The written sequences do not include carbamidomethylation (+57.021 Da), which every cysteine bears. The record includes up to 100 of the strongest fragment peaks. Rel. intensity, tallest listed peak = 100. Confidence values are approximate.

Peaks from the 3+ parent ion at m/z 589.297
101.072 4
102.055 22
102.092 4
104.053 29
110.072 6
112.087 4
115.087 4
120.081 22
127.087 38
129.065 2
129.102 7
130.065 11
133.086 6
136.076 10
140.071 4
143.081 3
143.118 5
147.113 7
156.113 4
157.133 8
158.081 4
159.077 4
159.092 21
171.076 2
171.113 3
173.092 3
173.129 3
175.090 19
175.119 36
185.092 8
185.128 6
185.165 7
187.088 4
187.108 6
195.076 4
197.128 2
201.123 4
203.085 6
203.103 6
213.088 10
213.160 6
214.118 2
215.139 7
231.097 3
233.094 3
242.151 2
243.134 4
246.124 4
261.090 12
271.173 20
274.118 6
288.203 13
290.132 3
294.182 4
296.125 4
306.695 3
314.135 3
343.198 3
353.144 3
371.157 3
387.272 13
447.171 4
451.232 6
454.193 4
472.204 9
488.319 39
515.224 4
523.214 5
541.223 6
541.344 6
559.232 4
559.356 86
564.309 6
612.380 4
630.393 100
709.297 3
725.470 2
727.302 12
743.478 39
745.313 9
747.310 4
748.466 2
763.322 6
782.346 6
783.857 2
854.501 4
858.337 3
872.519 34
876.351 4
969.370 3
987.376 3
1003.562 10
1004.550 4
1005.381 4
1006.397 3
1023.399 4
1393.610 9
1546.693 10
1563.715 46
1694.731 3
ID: ETTGTSWMELAATVIR - high
Theoretical neutral mass: 1764.8716 Da
Bond coverage: 10 of 15
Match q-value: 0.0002
Order taken from the database: E1-T2, T3-W7
Annotated peaks: 102.055 (a(1)) | 104.053 (Imm-M) | 112.087 (Imm-R-NH3) | 115.087 (internal AA-CO) | 143.081 (internal AA) | 157.133 (internal LA-CO) | 159.077 (internal TG) | 159.092 (Imm-W) | 173.092 (internal AT) | 173.129 (internal TV-CO) | 175.119 (y(1)) | 185.128 (internal LA) | 185.165 (internal VI-CO) | 201.123 (internal TV) | 203.103 (a(2)) | 213.088 (b(2)-H2O) | 213.160 (internal VI) | 215.139 (internal EL-CO) | 231.097 (b(2)) | 233.094 (internal ME-CO) | 243.134 (internal EL) | 246.124 (internal SW-CO) | 261.090 (internal ME) | 274.118 (internal SW) | 288.203 (y(2)) | 306.695 (y(6)-H2O(2+)) | 314.135 (b(3)-H2O) | 343.198 (internal AATV) | 371.157 (b(4)-H2O) | 387.272 (y(3)) | 447.171 (internal WME) | 472.204 (b(5)-H2O) | 488.319 (y(4)) | 541.344 (y(5)-H2O) | 559.232 (b(6)-H2O) | 559.356 (y(5)) | 612.380 (y(6)-H2O) | 630.393 (y(6)) | 725.470 (y(7)-H2O) | 743.478 (y(7)) | 745.313 (b(7)-H2O) | 763.322 (b(7)) | 854.501 (y(8)-H2O) | 872.519 (y(8)) | 876.351 (b(8)-H2O) | 1003.562 (y(9)) | 1023.399 (b(9))

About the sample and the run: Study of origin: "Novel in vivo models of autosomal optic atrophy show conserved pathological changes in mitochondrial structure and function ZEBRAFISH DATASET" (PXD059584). Material from Danio rerio was analysed. Conditions of this sample: material: larval heads. Proteins were digested with trypsin. Measurements were performed with Q Exactive as the instrument. Fragment m/z values are singly charged equivalents where a charge could be assigned, and as recorded otherwise.